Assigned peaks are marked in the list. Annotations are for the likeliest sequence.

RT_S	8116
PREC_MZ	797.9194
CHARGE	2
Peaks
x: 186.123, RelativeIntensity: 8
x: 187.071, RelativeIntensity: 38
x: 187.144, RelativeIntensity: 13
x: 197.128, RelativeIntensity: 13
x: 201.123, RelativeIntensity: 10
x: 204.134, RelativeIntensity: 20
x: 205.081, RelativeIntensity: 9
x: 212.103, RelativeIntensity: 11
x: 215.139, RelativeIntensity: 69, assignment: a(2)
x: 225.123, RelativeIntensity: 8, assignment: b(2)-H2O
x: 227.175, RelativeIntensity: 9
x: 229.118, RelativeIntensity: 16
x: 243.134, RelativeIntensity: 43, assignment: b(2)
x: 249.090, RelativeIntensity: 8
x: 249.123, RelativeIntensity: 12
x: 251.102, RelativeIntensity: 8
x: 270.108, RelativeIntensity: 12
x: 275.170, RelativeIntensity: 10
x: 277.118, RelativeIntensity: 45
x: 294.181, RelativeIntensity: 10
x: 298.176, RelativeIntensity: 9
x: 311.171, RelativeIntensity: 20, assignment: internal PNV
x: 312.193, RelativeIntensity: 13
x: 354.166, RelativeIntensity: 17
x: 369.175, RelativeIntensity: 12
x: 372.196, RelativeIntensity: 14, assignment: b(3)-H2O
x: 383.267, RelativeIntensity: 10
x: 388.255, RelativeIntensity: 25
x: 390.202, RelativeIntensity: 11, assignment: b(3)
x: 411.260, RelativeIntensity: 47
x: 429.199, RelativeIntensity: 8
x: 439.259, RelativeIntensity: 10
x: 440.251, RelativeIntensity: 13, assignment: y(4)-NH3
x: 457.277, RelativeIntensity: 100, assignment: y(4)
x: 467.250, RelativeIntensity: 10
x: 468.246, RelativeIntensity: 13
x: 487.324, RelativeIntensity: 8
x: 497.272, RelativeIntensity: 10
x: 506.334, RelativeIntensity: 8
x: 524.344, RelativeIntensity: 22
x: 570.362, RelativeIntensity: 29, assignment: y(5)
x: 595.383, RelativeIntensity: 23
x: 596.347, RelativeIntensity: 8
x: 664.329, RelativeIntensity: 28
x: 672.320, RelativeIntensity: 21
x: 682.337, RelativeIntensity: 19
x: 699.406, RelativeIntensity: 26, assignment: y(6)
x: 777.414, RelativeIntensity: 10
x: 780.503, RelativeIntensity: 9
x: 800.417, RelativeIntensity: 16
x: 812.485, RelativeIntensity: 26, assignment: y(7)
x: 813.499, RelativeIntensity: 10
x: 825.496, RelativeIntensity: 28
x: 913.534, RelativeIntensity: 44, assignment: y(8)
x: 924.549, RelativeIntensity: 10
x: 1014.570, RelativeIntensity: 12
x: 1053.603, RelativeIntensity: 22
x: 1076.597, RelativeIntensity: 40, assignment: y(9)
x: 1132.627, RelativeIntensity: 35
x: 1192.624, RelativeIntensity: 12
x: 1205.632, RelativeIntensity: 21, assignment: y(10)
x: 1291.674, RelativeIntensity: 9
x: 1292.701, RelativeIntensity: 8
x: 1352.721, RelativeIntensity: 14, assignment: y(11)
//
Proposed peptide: ELFEYTLELPNVK [99%]
Mods: none
Calculated monoisotopic mass: 1593.8290 Da
Intensity explained: 39%
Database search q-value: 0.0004
Taxon: Aquifex aeolicus

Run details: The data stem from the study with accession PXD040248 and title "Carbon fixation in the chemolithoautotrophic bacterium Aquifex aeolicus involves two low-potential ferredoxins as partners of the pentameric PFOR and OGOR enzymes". The sample was sourced from Aquifex aeolicus. Cells lysed, total soluble and membrane proteins solubilised in 5% SDS, trypsin digested on S-Trap micro columns; nano-LC C18 (EASY-spray) on Q Exactive Plus, top-10 data-dependent acquisition, Proteome Discoverer/Sequest search. Recorded for this sample: strain: VF5; material: cells; medium: SME mineral medium with thiosulfate under H2/CO2; time: late exponential phase; extract: total protein extract (5% SDS), S-Trap digestion. The protease here was trypsin. The technique used to fragment the peptides was HCD.